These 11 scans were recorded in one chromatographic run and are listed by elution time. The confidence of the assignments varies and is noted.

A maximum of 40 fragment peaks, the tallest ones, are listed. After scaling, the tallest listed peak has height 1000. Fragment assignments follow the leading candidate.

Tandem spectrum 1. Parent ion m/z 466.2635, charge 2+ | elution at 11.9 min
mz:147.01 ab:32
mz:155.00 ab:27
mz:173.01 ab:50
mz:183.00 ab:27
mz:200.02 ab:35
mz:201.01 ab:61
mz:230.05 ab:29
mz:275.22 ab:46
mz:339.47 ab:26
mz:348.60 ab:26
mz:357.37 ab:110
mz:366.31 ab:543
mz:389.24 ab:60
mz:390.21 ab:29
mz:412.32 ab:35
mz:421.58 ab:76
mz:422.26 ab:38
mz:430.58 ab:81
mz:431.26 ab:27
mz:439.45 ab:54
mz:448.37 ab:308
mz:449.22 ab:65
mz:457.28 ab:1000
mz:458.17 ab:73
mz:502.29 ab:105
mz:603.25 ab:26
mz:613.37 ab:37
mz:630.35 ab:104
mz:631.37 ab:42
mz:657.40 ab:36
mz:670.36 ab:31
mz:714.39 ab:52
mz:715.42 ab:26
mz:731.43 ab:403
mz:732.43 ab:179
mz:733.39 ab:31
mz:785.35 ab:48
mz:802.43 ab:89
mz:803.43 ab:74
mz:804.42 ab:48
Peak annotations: 147.01 (y1) | 275.22 (y2) | 389.24 (y3) | 502.29 (y4) | 732.43 (y6) | 430.58 (y7^2) | 200.02 (b2) | 657.40 (b6) | 785.35 (b7) | 613.37 (y5-H2O) | 714.39 (y6-H2O) | 183.00 (b2-NH3) | 412.32 (b4-H2O) | 457.28 (precursor-H2O^2) | 733.39 (y6 13C)
Best hit: AQTQ(+0.98)LNKK, low; or AQ(+0.98)TQLNKK, low

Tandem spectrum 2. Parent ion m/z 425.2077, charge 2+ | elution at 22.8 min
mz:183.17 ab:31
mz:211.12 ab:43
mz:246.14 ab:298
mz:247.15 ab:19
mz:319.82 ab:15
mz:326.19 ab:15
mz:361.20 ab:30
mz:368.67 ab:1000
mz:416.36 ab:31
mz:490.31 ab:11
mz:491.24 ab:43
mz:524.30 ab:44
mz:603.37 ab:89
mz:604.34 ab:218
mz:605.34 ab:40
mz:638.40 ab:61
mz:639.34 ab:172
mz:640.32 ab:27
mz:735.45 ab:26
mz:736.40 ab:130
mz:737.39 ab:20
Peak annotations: 246.14 (y2) | 361.20 (y3) | 524.30 (y4) | 639.34 (y5) | 736.40 (y6) | 368.67 (y6^2) | 211.12 (b2) | 326.19 (b3) | 604.34 (b5) | 183.17 (a2) | 416.36 (precursor-H2O^2) | 605.34 (b5 13C) | 640.32 (y5 13C) | 737.39 (y6 13C)
Best hit: LPN(+0.98)YDAR, very high
Mods: deamidation on N3
Molecular formula: C37H56N10O13
Share of listed intensity explained: 89%
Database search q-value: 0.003
Stretches of unproven order: A6-R7

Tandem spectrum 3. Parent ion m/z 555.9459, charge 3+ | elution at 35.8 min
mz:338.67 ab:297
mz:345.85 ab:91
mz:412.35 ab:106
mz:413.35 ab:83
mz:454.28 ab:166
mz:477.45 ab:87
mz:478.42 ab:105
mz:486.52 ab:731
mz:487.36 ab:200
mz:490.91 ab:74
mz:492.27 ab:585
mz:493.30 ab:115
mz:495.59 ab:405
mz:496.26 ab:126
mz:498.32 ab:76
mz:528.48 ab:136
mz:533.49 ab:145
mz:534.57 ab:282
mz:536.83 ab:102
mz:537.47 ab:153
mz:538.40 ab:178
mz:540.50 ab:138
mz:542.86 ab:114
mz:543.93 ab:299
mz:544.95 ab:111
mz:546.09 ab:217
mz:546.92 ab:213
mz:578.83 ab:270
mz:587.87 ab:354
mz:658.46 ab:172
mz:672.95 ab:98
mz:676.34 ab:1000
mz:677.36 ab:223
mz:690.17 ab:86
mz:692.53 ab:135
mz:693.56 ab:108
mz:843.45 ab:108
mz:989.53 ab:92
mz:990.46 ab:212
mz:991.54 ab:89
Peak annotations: 492.27 (y4) | 676.34 (y6) | 338.67 (y6^2) | 412.35 (y7^2) | 843.45 (b7) | 990.46 (b8) | 495.59 (b8^2) | 587.87 (b10^2) | 578.83 (b10-H2O^2) | 493.30 (y4 13C) | 677.36 (y6 13C) | 991.54 (b8 13C)
Best hit: KLQ(+0.98)LEETM(+15.99)PSPYGR, low

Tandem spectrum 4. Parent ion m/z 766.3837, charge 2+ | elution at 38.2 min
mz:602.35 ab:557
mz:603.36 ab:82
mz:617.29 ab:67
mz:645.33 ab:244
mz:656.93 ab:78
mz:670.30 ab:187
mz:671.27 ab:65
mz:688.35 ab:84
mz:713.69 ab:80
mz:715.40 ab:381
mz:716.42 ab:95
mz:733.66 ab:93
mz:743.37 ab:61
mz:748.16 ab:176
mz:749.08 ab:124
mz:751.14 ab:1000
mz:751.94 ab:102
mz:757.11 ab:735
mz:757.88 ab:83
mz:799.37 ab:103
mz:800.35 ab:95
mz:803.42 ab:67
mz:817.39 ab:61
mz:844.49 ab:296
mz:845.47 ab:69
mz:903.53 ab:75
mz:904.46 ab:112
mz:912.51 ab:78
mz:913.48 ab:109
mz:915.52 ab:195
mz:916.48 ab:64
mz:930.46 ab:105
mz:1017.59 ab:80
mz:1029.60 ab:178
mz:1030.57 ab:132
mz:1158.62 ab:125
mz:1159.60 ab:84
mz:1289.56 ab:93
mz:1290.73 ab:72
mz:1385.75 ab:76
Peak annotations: 602.35 (y5) | 715.40 (y6) | 844.49 (y7) | 915.52 (y8) | 1029.60 (y9) | 1158.62 (y10) | 1289.56 (y11) | 645.33 (y11^2) | 617.29 (b5) | 688.35 (b6) | 817.39 (b7) | 930.46 (b8) | 670.30 (b6-H2O) | 799.37 (b7-H2O) | 912.51 (b8-H2O) | 913.48 (b8-NH3) | 757.11 (precursor-H2O^2) | 603.36 (y5 13C) | 716.42 (y6 13C) | 845.47 (y7 13C) | 916.48 (y8 13C) | 1030.57 (y9 13C) | 1290.73 (y11 13C)
Best hit: Q(+0.98)IMENAEINN(+0.98)IIK, moderate; or Q(+0.98)IMENAEIN(+0.98)NIIK, very low

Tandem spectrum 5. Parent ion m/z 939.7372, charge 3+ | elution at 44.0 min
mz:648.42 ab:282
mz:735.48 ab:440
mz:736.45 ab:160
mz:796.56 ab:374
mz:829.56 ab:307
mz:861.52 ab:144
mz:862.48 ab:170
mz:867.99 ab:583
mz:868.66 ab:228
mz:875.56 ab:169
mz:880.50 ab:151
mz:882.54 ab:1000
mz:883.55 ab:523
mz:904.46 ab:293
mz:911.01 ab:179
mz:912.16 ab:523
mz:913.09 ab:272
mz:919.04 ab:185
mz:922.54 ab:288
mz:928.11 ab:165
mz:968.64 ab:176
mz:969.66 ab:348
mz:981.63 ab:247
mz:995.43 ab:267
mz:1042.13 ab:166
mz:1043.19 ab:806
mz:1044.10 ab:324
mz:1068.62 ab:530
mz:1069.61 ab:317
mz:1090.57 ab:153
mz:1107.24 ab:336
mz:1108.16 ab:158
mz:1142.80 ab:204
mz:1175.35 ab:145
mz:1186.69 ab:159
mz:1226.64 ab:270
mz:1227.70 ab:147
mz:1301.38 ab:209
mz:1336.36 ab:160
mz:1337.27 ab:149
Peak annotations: 648.42 (y6) | 735.48 (y7) | 882.54 (y8) | 981.63 (y9) | 1068.62 (y10) | 1226.64 (y12) | 868.66 (y16^2) | 912.16 (y17^2) | 969.66 (y18^2) | 1043.19 (y19^2) | 1107.24 (y20^2) | 1142.80 (y21^2) | 829.56 (y23^3) | 1301.38 (y24^2) | 867.99 (y24^3) | 880.50 (b8) | 995.43 (b9) | 796.56 (b14^2) | 875.56 (b16^2) | 919.04 (b17^2) | 968.64 (b18^2) | 1042.13 (b19^2) | 1336.36 (b25^2) | 736.45 (y7 13C) | 883.55 (y8 13C) | 1069.61 (y10 13C) | 1227.70 (y12 13C)
Best hit: SEDDSAKFDSNEEDSASVFSPSFGLK + a sodium ion in place of a proton (+21.982 Da) (site open), high

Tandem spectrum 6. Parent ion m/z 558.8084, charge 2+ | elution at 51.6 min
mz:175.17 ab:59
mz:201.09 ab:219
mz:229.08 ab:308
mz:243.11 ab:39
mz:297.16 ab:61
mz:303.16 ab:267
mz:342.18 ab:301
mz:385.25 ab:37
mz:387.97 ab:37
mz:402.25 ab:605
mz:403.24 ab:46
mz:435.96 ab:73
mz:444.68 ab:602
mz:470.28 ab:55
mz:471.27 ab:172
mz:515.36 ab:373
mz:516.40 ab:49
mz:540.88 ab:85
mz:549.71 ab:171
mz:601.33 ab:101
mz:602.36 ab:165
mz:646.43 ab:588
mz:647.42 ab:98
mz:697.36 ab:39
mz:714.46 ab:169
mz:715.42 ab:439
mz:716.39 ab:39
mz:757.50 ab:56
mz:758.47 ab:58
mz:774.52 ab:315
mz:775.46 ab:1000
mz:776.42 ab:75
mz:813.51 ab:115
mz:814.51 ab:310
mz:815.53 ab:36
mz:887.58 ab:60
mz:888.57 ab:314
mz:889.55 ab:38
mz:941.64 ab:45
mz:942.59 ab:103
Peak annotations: 175.17 (y1) | 303.16 (y2) | 402.25 (y3) | 515.36 (y4) | 646.43 (y5) | 775.46 (y6) | 888.57 (y7) | 444.68 (y7^2) | 229.08 (b2) | 342.18 (b3) | 471.27 (b4) | 602.36 (b5) | 715.42 (b6) | 814.51 (b7) | 942.59 (b8) | 385.25 (y3-NH3) | 757.50 (y6-H2O) | 758.47 (y6-NH3) | 697.36 (b6-H2O) | 201.09 (a2) | 549.71 (precursor-H2O^2) | 403.24 (y3 13C) | 516.40 (y4 13C) | 647.42 (y5 13C) | 716.39 (b6 13C) | 776.42 (y6 13C) | 815.53 (b7 13C) | 889.55 (y7 13C)
Best hit: DLIQ(+0.98)MLVQR, very high
Mods: deamidation on Q4
Molecular formula: C48H85N13O15S
Share of listed intensity explained: 85%
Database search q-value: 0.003
Stretches of unproven order: D1-L2

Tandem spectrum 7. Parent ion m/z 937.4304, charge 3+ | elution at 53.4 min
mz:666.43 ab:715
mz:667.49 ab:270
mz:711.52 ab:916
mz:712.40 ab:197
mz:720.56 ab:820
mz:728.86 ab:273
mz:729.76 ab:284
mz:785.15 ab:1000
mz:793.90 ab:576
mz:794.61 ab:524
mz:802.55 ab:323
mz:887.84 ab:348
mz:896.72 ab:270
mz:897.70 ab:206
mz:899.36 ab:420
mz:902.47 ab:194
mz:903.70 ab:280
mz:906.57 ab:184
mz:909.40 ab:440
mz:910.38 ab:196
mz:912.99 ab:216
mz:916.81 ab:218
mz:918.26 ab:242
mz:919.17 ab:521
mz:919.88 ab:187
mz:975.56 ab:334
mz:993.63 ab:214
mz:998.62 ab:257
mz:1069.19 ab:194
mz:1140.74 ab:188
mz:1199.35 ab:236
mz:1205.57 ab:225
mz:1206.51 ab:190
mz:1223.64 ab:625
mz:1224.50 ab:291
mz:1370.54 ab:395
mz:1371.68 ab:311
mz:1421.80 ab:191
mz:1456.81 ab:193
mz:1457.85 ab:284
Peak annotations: 666.43 (y6) | 896.72 (y8) | 993.63 (y9) | 1140.74 (y10) | 720.56 (y13^2) | 793.90 (y14^2) | 1223.64 (b11) | 1370.54 (b12) | 1205.57 (b11-H2O) | 667.49 (y6 13C) | 1206.51 (b11-H2O 13C) | 1224.50 (b11 13C) | 1371.68 (b12 13C)
Best hit: TSFDQDSDVDIFPSDFPTEPPSLPR with an M+1 precursor, low; or TSFDQ(+0.98)DSDVDIFPSDFPTEPPSLPR, very low

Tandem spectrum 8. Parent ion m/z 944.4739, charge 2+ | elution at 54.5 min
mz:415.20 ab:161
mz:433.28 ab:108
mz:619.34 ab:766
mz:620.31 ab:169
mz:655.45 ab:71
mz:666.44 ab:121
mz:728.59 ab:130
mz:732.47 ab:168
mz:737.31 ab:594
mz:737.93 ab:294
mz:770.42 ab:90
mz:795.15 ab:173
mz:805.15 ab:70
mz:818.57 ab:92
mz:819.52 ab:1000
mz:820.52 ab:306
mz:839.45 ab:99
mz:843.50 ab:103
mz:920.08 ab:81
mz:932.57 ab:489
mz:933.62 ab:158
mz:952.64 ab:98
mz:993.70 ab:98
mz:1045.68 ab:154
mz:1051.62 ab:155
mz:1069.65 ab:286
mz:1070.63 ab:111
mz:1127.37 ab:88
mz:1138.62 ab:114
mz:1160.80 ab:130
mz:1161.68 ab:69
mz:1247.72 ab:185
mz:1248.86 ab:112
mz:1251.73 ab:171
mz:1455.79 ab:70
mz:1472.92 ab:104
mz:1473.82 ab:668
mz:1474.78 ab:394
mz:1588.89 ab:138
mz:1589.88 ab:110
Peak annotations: 433.28 (y4) | 619.34 (y5) | 732.47 (y6) | 819.52 (y7) | 932.57 (y8) | 1045.68 (y9) | 1160.80 (y10) | 1247.72 (y11) | 1473.82 (y13) | 737.31 (y13^2) | 1588.89 (y14) | 795.15 (y14^2) | 843.50 (b8) | 1069.65 (b10) | 1051.62 (b10-H2O) | 1138.62 (b11-H2O) | 1251.73 (b12-H2O) | 415.20 (b4 or y4-H2O) | 728.59 (y13-H2O^2 or b7) | 620.31 (y5 13C) | 820.52 (y7 13C) | 933.62 (y8 13C) | 1070.63 (b10 13C) | 1161.68 (y10 13C) | 1248.86 (y11 13C) | 1474.78 (y13 13C) | 1589.88 (y14 13C)
Best hit: VSIDPESN(+0.98)IISIWNN(+0.98)GK, high; or VSIDPESN(+0.98)IISIWN(+0.98)NGK, very low
Mods: deamidation on N8 and deamidation on N15
Molecular formula: C83H130N20O30
Share of listed intensity explained: 84%
Stretches of unproven order: V1-I3, P5-E6, N14-K17

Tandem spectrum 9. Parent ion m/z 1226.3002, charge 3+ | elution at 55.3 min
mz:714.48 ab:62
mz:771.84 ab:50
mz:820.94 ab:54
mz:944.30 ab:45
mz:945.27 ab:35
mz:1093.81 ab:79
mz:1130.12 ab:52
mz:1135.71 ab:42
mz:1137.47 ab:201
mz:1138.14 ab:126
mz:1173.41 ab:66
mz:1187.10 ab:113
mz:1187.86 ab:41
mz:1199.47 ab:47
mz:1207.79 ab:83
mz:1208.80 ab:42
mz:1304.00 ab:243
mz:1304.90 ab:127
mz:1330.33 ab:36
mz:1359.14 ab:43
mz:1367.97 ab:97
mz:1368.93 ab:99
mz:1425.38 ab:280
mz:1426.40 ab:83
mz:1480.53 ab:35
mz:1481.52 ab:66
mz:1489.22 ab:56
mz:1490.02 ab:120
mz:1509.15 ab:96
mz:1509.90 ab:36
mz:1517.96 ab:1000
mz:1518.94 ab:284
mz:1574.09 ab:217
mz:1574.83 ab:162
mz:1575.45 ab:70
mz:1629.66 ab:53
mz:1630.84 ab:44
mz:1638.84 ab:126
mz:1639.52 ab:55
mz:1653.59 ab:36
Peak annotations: 714.48 (y6) | 820.94 (y14^2) | 944.30 (y16^2) | 1093.81 (y19^2) | 1137.47 (y20^2) | 1187.10 (y21^2) | 1304.00 (y23^2) | 1367.97 (y24^2) | 1489.22 (y26^2) | 1517.96 (y27^2) | 1638.84 (y29^2) | 1135.71 (y30^3) | 1173.41 (y31^3) | 1653.59 (b30^2) | 1480.53 (y26-H2O^2) | 1425.38 (b26^2 or y25^2) | 1509.15 (y27-H2O^2 or y27-NH3^2)
Best hit: GTIQELGQN(+0.98)QYAVSGEIFVVDRNTVEITELPVR with an M+1 precursor, moderate; or GTIQELGQNQ(+0.98)YAVSGEIFVVDRNTVEITELPVR with an M+1 precursor, very low

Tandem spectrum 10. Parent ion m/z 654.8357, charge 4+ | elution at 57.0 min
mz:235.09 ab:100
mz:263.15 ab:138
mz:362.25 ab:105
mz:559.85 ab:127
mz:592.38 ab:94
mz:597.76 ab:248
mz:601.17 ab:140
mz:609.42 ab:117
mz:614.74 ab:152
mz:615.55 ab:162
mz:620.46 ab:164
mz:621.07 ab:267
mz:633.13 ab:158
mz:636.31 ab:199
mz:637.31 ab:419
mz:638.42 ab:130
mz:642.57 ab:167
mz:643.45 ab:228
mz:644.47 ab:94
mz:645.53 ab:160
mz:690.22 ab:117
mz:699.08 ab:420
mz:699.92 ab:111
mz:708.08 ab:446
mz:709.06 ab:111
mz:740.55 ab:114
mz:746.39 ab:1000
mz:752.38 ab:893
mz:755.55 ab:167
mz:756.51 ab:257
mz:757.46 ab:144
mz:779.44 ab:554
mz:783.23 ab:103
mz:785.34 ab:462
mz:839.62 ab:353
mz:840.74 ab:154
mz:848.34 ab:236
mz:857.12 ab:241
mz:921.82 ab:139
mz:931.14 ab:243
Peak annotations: 708.08 (y12^2) | 931.14 (y16^2) | 621.07 (y16^3) | 263.15 (b2) | 362.25 (b3) | 643.45 (b6) | 756.51 (b7) | 752.38 (b14^2) | 755.55 (y13-H2O^2) | 235.09 (a2) | 644.47 (b6 13C) | 757.46 (b7 13C)
Best hit: VYVPALIFGQ(+0.98)LLTSSNYDDDEKK, very low; or VYVPALIFGQLLTSSN(+0.98)YDDDEKK, very low; or VYVPALIFGQLLTSSNYDDDEKK with an M+1 precursor, very low

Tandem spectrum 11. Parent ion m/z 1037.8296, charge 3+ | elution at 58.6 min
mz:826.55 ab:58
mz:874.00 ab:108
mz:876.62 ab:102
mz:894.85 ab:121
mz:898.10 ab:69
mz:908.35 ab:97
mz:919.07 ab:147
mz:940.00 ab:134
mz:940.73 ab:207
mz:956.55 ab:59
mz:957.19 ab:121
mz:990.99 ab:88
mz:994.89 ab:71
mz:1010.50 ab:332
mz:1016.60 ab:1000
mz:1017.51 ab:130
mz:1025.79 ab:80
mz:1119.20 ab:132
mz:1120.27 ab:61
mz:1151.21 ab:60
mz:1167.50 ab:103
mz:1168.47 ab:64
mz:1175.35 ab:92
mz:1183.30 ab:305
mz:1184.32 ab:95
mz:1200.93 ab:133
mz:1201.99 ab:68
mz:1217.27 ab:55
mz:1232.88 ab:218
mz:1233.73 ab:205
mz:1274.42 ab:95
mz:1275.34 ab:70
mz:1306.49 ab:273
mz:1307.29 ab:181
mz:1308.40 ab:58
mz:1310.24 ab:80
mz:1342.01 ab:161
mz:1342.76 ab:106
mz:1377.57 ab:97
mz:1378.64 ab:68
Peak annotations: 876.62 (y16^2) | 940.73 (y17^2) | 1119.20 (y20^2) | 1183.30 (y21^2) | 1306.49 (y23^2) | 1342.01 (y24^2) | 1377.57 (y25^2) | 919.07 (y25^3) | 956.55 (y26^3) | 994.89 (y27^3) | 1167.50 (b20^2) | 1217.27 (b21^2)
Best hit: EDLAAFVEELDKVESQ(+0.98)EREDVLAGM(+15.99)SGK, low

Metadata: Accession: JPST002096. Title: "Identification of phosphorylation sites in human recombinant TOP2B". Source organism: Homo sapiens. Experimental condition: strain: HEK293 (protein source); material: recombinant deubiquitinated TOP2B protein, gel band; treatment: none (ERK storage buffer); method: nano C18 LC-MS/MS, LTQ-Orbitrap Velos Pro, CID top-10. Proteins were subjected to digestion with trypsin. Spectra were acquired by CID fragmentation. Fragment tolerance: 0.5 m/z.